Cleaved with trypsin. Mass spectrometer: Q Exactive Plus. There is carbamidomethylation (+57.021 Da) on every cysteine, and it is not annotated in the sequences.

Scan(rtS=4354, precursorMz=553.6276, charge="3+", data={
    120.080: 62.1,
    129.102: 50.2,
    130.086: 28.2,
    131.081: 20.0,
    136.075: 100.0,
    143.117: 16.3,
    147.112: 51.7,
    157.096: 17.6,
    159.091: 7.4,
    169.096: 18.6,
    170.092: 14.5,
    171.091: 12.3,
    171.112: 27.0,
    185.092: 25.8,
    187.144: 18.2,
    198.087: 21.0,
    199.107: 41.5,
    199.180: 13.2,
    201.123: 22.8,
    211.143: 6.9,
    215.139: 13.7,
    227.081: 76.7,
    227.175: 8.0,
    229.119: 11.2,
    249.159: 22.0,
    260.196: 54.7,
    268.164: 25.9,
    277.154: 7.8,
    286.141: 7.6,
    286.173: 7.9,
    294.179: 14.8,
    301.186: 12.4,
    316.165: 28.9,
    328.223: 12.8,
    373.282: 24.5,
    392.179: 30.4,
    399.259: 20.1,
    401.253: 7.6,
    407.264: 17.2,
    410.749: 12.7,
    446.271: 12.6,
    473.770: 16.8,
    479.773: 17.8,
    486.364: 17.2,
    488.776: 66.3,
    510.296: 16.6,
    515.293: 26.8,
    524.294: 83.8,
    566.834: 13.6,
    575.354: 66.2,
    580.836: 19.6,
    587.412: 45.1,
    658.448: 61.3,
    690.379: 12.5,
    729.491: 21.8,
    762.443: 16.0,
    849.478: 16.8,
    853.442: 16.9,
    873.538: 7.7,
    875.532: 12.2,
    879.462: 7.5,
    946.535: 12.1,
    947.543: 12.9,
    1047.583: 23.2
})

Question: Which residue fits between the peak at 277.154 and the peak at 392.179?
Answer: gap=115.025; residue=aspartate (D); residue mass=115.027

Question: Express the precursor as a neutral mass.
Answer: Take the m/z, subtract 1.00728, multiply what remains by 3, and you get 1657.861 Da.

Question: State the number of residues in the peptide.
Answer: It contains 14 residues.

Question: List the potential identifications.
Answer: YLDITTVYDPAFLK
Estimated confidence: 0.99

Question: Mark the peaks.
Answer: 147.112 -> y1, 260.196 -> y2, 407.264 -> y3, 575.354 -> y5, 690.379 -> y6, 853.442 -> y7, 277.154 -> b2, 392.179 -> b3, 129.102 -> y1-H2O, 130.086 -> y1-NH3, 249.159 -> a2, 316.165 -> PAF internal, 120.080 -> Imm-F, 136.075 -> Imm-Y